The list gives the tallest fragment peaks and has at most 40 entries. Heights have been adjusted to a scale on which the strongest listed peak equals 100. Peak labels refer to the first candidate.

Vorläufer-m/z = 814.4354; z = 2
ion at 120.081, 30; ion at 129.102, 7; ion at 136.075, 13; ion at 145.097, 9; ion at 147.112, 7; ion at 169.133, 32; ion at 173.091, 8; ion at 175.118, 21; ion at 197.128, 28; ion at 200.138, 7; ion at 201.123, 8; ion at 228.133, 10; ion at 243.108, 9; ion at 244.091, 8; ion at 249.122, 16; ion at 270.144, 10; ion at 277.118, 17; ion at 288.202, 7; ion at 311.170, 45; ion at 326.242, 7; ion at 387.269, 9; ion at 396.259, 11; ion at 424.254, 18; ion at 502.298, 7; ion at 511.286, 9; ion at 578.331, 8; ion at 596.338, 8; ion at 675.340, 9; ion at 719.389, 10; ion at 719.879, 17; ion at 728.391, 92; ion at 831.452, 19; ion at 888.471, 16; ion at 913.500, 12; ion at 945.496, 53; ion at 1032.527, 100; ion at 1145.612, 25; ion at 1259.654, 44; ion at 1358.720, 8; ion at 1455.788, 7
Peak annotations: 1032.527 y10 | 728.391 y14++ | 945.496 y9 | 311.170 PVN internal | 1259.654 y12 | 169.133 PV-CO internal | 197.128 PV internal | 1145.612 y11 | 175.118 y1 | 831.452 y7 | 424.254 PVNL internal | 719.879 y14-NH3++ | 888.471 y8 | 228.133 NL internal | 270.144 b3 | 719.389 y14-H2O++ | 145.097 a2 | 511.286 PVNLS internal | 387.269 y3 | 578.331 b6-H2O | 201.123 LS internal | 1358.720 y13 | 173.091 b2 | 596.338 b6 | 200.138 NL-CO internal | 1455.788 y14 | 502.298 y4 | 288.202 y2
Interpretation: TAPVNLSGGSLEDVIR, 0.99
Modified residues: none; Formula: C69H118N20O25; Calculated monoisotopic mass: 1626.8577 Da; Explained intensity: 81%; Measured neutral mass: 1626.856 Da; Order not fixed by the main ion series: T1-A2, S10-E12

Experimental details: Sample details: organism: Synechococcus; treatment: cyanophage infection. Proteins were proteolysed with trypsin. The measurements used Q Exactive as the mass spectrometer and HCD for fragmentation.